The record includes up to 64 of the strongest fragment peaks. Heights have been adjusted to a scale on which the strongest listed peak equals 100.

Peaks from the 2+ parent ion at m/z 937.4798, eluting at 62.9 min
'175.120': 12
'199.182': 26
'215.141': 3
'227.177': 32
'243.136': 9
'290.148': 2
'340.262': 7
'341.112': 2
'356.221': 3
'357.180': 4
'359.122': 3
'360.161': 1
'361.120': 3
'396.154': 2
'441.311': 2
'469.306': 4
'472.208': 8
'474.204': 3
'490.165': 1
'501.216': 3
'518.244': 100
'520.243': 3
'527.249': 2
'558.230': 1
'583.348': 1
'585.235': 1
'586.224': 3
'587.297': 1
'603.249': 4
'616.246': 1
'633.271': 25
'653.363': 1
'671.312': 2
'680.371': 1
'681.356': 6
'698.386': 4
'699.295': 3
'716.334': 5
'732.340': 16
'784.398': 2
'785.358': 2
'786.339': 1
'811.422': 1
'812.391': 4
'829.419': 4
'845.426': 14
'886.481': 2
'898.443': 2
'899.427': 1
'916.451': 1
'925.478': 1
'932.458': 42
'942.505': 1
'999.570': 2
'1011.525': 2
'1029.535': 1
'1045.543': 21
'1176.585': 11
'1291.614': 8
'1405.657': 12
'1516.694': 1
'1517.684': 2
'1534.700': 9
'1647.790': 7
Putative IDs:
1. LILENDMLSLVDPMDR (prob. 99%)
Modifications: none
Calculated mass: 1872.9325 Da
Backbone bonds with an ion: 13 of 15
Protein's organism: Homo sapiens
Assignments:
y1: 175.12
y2: 290.15
y4: 518.24
y5: 633.27
y6: 732.34
y7: 845.43
y8: 932.46
y9: 1045.54
y10: 1176.59
y11: 1291.61
y12: 1405.66
y13: 1534.70
y14: 1647.79
b2: 227.18
b3: 340.26
b4: 469.31
b5: 583.35
b7: 829.42
b8: 942.51
b9: 1029.54
y4-NH3: 501.22
y5-NH3: 616.25
y13-H2O: 1516.69
y13-NH3: 1517.68
b6-H2O: 680.37
b6-NH3: 681.36
b7-NH3: 812.39
b8-NH3: 925.48
b9-H2O: 1011.53
a2: 199.18
a4: 441.31
LE-CO internal: 215.14
LE internal: 243.14
END-H2O internal: 341.11
ILE internal: 356.22
LEN internal: 357.18
END internal: 359.12
DML internal: 360.16
NDM internal: 361.12
LEND internal: 472.21
NDML internal: 474.20
ENDM internal: 490.17

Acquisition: The sample was prepared from Homo sapiens. The fragmentation method was HCD.